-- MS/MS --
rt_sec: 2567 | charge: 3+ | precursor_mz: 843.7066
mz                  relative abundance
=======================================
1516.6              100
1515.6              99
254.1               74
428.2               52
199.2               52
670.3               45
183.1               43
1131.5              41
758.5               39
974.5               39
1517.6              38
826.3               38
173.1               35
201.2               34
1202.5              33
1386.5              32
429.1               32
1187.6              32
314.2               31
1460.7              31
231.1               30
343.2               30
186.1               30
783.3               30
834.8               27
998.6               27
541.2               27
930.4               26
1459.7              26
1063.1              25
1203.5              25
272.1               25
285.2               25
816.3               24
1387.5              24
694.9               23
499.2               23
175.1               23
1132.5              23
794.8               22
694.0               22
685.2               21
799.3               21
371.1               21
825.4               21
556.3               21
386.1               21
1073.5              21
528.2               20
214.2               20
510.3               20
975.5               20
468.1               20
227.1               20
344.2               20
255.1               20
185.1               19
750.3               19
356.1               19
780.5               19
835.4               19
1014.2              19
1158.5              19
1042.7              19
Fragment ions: a2 (173.1), y1 (175.1), b4^2 (186.1), b2 (201.2), b3-H2O (254.1), b3 (272.1), b7^2 (314.2), b4 (371.1), b6 or b12^2 (556.3), y3 (670.3), y11^2 (758.5), y4 (783.3), y5 (930.4), y17-H2O^2 (1014.2), y7 (1131.5), y7 M+1 (1132.5), y8 (1202.5), y8 M+1 (1203.5), y11 (1515.6), y11 M+1 (1516.6)
Peptide call: VTAVNAAGNSEPSEASNFISC[+305.0682]R
How sure: 85%
Modifications: glutathionylation on C21 | Calculated mass: 2528.0908 Da | Mass error: +2.8 ppm | Matched intensity: 40% | Bond coverage: 11 of 21 | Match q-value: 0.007 | Source protein: Titin (TTN, Q8WZ42) | Neutral mass: 2528.098 Da

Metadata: The biological source of the sample is Homo sapiens. Proteins were digested with trypsin. Acquisition: HCD on Orbitrap Fusion Lumos. Fragment masses are of low resolution, good to about 0.5 m/z.